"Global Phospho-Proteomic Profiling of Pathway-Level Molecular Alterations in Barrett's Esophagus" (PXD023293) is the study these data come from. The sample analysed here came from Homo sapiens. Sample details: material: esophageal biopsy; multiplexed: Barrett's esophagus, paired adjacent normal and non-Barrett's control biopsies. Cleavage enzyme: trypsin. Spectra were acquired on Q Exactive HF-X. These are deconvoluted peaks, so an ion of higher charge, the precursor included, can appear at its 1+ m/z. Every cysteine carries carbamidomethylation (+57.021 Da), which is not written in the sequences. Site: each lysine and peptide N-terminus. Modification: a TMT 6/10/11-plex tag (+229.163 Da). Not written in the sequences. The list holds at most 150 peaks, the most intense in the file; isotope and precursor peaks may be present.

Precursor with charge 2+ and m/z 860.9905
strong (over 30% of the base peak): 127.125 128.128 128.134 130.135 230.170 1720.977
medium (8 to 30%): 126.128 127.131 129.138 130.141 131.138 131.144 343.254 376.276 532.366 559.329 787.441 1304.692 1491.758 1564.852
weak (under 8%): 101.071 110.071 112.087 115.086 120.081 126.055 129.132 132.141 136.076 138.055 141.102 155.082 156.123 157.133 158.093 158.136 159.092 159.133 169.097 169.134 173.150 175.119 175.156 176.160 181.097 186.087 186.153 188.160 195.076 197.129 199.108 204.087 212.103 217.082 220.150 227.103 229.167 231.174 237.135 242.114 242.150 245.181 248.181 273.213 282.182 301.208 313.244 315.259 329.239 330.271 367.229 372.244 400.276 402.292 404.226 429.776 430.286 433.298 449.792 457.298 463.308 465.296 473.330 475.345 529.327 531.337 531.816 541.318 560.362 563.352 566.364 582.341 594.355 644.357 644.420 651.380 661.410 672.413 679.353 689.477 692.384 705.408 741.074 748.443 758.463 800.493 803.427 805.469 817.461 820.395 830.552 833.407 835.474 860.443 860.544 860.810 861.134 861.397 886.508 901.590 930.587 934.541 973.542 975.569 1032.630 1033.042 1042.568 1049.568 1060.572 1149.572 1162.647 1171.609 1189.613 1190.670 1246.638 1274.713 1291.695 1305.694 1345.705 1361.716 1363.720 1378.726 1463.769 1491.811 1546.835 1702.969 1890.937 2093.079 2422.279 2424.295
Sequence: LSEIDVSSEGVK (near certain)
Modified residues: only the fixed ones | Chemical formula: C69[13C]8H131N15[15N]2O26 | Precursor mass error: +0.2 ppm | Matched intensity: 75% | Bond coverage: 11 of 11 | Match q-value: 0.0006 | Neutral mass: 1719.966 Da
Fragment annotation: 128.134 [reporter ion] | 127.125 [reporter ion] | 230.170 [cleaved tag] | 1720.977 [precursor] | 130.135 [reporter ion] | 128.128 [reporter ion] | 126.128 [reporter ion] | 129.138 [reporter ion] | 127.131 [reporter ion] | 130.141 [reporter ion] | 787.441 [b5] | 131.138 [reporter ion] | 131.144 [reporter ion] | 376.276 [y1] | 559.329 [b3] | 532.366 [y3] | 343.254 [b1] | 934.541 [y7] | 835.474 [y6] | 315.259 [a1] | 1049.568 [y8] | 1378.726 [y11] | 886.508 [b6] | 430.286 [b2] | 231.174 [cleaved tag iso1] | 748.443 [y5] | 973.542 [b7] | 531.337 [a3] | 475.345 [y2] | 1189.613 [b9] | 672.413 [b4] | 129.132 [reporter ion] | 1162.647 [y9] | 661.410 [y4] | 1345.705 [b11] | 1246.638 [b10] | 644.420 [a4] | 817.461 [y6-H2O] | 1042.568 [b8-H2O] | 1291.695 [y10] | 541.318 [b3-H2O] | 402.292 [a2] | 132.141 [reporter ion iso1] | 1171.609 [b9-H2O] | 1060.572 [b8]